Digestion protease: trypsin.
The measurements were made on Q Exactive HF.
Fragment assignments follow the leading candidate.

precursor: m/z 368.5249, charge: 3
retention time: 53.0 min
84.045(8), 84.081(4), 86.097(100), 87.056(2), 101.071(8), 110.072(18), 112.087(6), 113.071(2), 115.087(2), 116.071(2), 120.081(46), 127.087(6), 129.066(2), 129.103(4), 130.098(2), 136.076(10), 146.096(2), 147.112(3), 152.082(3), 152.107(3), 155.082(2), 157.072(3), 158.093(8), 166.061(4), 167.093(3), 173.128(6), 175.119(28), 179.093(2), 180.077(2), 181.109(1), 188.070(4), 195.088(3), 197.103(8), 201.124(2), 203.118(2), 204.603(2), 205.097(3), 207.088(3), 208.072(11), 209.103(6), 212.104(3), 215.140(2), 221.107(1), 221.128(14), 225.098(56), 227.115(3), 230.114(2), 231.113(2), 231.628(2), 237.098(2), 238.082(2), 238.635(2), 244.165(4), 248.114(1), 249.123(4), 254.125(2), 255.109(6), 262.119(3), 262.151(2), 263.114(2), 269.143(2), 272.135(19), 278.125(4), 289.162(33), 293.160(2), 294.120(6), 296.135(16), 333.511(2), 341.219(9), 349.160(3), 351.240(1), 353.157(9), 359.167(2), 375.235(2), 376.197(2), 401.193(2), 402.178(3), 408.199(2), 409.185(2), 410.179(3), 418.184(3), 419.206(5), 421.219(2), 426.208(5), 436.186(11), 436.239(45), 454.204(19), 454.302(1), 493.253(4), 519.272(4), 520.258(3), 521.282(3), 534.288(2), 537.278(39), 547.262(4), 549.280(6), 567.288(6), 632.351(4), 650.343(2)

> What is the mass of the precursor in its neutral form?
Applying (m/z − 1.00728) × 3 yields 1102.553 Da.

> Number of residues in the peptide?
Length: 10 residues.

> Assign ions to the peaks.
imm L/I at 86.097 | imm N at 87.056 | int AG-CO at 101.071 | imm H at 110.072 | imm R-NH3 at 112.087 | imm F at 120.081 | int AG at 129.066 | y1-NH3 at 158.093 | y1 at 175.119 | int HA-CO at 181.109 | a2 at 197.103 | b2-H2O at 207.088 | int HA at 209.103 | int AGT-H2O at 212.104 | int TL at 215.140 | int TF-CO at 221.128 | b2 at 225.098 | int AGT at 230.114 | int TF-H2O at 231.113 | int TF at 249.123 | int FN at 262.119 | y4 2+ at 269.143 | y2-NH3 at 272.135 | b3-H2O at 278.125 | y2 at 289.162 | b3 at 296.135 | b4 at 353.157 | y3-NH3 at 419.206 | a5 at 426.208 | b5 at 454.204 | y4-H2O at 519.272 | y4 at 537.278 | b6-H2O at 549.280 | b6 at 567.288 | y5-H2O at 632.351

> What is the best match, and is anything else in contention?
SHAGTLTFNR (99%)